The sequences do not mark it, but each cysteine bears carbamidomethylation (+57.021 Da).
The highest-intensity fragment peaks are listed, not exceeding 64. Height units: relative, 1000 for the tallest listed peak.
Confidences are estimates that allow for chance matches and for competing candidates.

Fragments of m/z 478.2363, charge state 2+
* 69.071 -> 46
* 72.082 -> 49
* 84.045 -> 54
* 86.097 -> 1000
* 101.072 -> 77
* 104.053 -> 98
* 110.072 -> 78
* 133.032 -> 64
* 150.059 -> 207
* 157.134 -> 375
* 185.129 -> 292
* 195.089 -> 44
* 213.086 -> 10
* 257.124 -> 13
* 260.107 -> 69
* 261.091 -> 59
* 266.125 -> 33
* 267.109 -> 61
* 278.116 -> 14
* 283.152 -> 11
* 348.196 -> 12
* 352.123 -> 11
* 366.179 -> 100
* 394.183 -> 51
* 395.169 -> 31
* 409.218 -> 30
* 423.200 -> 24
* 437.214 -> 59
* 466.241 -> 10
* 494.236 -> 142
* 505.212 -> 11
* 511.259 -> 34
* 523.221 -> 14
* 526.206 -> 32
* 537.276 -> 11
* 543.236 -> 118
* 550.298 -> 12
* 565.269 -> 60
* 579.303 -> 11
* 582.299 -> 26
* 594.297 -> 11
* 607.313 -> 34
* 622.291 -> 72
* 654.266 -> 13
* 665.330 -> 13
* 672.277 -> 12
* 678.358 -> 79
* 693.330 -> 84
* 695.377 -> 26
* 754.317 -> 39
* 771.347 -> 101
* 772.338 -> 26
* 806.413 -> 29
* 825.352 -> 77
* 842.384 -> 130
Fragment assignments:
  86.10 imm(L/I)
  157.13 a2
  185.13 b2
  150.06 y1
  842.38 y8
  543.24 y5
  771.35 y7
  366.18 int(VEH)
  104.05 imm(M)
  678.36 b7
  110.07 imm(H)
  825.35 y8-NH3
  101.07 imm(Q)
  260.11 y2-H2O
  267.11 int(EH)
  261.09 y2-NH3
  437.21 int(AVEH)
  84.05 imm(E-H2O)
  394.18 int(HGAQ)
  72.08 imm(V)
  195.09 int(HG)
  754.32 y7-NH3
  266.13 int(HGA)
  526.21 y5-NH3
  395.17 int(EHGA)
  806.41 b8
  423.20 int(VEHG)
  278.12 y2
  654.27 y6-H2O
  257.12 int(GAQ)
  672.28 y6
  550.30 b5
Putative IDs:
1) IAVEHGAQM | 0.99
Theoretical neutral mass: 954.4593 Da; Explained intensity: 82%; Bonds covered: 7 of 8; Protein: Pyruvate carboxylase (SMACR_05967, A0A8S8ZUM7); Peptide ends: one end was not made by the enzyme

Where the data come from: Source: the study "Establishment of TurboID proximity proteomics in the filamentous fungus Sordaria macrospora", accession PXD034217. Organism of origin: Sordaria macrospora. Recorded for this sample: material: mycelium; medium: Sordaria Westergaard's medium with 50 nM biotin and 40 mg/L arginine; time: 4 days growth; treatment: biotin boost 10 µM, 30 min; extract: biotin affinity purification (Strep-Tactin). Digestion enzyme: trypsin. MS used: Q Exactive HF. Charge deconvolution was applied to those fragments whose charge was readable.